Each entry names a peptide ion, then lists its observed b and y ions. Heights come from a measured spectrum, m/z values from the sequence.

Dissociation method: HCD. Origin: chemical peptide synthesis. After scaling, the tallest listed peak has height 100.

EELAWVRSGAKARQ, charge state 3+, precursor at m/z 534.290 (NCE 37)
259.0925 15 b2
372.1765 2 b3
374.2146 1 y3
437.2543 10 y8^2
486.7885 37 y9^2
573.3467 2 y5
579.8282 92 y10^2
615.3467 100 y11^2
630.3682 3 y6
671.8887 55 y12^2
717.4002 7 y7
727.8968 2 b13^2
736.4100 7 y13^2

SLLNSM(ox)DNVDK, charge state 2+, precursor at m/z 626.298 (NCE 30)
147.1128 18 y1
201.1234 100 b2
262.1397 27 y2
314.2074 17 b3
361.2082 5 y3
412.6764 2 y7^2
428.2504 3 b4
469.6978 4 y8^2
475.2511 11 y4
526.2399 23 y9^2
590.2780 14 y5
737.3134 16 y6
824.3455 51 y7
938.3884 87 y8
1051.4724 51 y9

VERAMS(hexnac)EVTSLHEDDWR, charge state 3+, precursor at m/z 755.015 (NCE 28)
175.1190 2 y1
361.1983 100 y2
429.1805 11 y6^2
476.2252 6 y3
485.7225 2 y7^2
529.2385 2 y8^2
579.7623 3 y9^2
587.2970 1 b5
591.2521 4 y4
629.2966 3 y10^2
720.2947 10 y5
857.3536 19 y6
951.9229 4 b15^2
970.4377 2 y7
1057.4697 2 y8
1158.5175 2 y9

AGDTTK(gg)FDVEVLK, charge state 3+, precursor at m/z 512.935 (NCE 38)
129.0659 52 b2
147.1128 65 y1
244.0928 33 b3
260.1969 81 y2
345.1405 23 b4
359.2653 36 y3
446.1881 7 b5
488.3079 45 y4
546.3084 10 y8^2
587.3763 58 y5
596.8323 7 y9^2
688.3260 12 b6
702.4033 75 y6
835.3945 4 b7
849.4716 100 y7
1091.6095 15 y8
1192.6572 5 y9

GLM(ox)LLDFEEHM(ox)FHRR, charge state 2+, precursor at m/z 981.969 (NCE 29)
171.1128 2 b2
175.1190 38 y1
318.1482 13 b3
431.2323 4 b4
514.7458 7 y7^2
544.3163 4 b5
615.3474 4 y4
652.8013 100 y9^2
710.3148 4 y10^2
823.3988 4 y12^2
899.4417 9 y6
935.4543 4 b8
1028.4843 2 y7
1064.4968 2 b9

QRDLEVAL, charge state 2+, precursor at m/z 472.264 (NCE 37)
132.1019 57 y1
203.1390 19 y2
285.1670 2 b2
400.1939 7 b3
513.2780 11 b4
642.3206 100 b5
741.3890 25 b6
812.4261 8 b7

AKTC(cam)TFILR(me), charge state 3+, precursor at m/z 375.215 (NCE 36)
189.1346 97 y1
200.1394 19 b2
231.1125 2 b4^2
301.1870 8 b3
302.2187 100 y2
415.3027 92 y3
461.2177 4 b4
562.2654 3 b5
562.3712 25 y4
663.4188 5 y5
924.4971 1 y7

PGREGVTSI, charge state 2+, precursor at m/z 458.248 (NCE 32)
132.1019 64 y1
155.0815 2 b2
219.1339 96 y2
249.1270 6 b5^2
298.6612 23 b6^2
311.1826 12 b3
320.1816 7 y3
349.1850 26 b7^2
392.7010 26 b8^2
440.2252 15 b4
497.2467 27 b5
596.3151 100 b6
697.3628 51 b7
761.4152 2 y7
784.3948 37 b8
818.4366 22 y8

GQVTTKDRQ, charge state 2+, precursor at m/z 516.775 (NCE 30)
147.0764 100 y1
186.0873 66 b2
285.1557 15 b3
303.1775 8 y2
374.7010 18 y6^2
386.2034 5 b4
418.2045 10 y3
424.2352 25 y7^2
443.7407 12 b8^2
487.2511 4 b5
488.2645 9 y8^2
546.2994 13 y4
647.3471 22 y5
748.3948 62 y6
847.4632 34 y7
886.4741 65 b8